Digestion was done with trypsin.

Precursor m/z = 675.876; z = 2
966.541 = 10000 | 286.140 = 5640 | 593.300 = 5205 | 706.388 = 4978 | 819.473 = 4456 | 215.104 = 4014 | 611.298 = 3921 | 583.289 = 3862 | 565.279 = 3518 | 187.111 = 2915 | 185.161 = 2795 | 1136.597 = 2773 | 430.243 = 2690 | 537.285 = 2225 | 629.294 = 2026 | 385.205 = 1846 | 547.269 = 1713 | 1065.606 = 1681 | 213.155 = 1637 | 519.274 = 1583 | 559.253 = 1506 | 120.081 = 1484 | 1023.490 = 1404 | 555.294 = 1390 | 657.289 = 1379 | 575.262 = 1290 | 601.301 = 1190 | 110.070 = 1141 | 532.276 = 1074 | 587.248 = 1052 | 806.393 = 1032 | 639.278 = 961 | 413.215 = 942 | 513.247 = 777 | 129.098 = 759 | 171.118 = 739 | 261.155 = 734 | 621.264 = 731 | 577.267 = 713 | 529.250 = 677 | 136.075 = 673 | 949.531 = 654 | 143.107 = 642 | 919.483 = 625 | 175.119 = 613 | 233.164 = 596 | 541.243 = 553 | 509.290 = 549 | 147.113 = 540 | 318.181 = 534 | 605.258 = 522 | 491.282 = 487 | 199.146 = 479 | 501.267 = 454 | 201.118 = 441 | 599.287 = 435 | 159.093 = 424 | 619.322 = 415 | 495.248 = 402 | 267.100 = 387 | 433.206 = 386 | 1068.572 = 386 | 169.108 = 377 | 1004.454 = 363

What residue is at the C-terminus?
Arginine (R)

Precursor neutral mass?
1349.737 Da, i.e. (m/z − 1.00728) × 2.

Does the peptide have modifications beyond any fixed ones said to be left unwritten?
No, none.

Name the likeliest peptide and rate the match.
DVAVFILYPTGR (near certain)

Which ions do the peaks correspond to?
ion	m/z
y1+	175.119
y4+	430.243
y5+	593.300
y6+	706.388
y7+	819.473
y8+	966.541
y9+	1065.606
b2+	215.104
b3+	286.140
b4+	385.205
b5+	532.276
y4-NH3+	413.215
a2+	187.111
AVF internal	318.181
imm F	120.081
imm Y	136.075

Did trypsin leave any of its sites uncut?
Zero missed sites.

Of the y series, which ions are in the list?
y1, y4, y5, y6, y7, y8 and y9.

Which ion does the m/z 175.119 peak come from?
That's y1+ at m/z 175.119, in other words the last residue (R), charge 1+.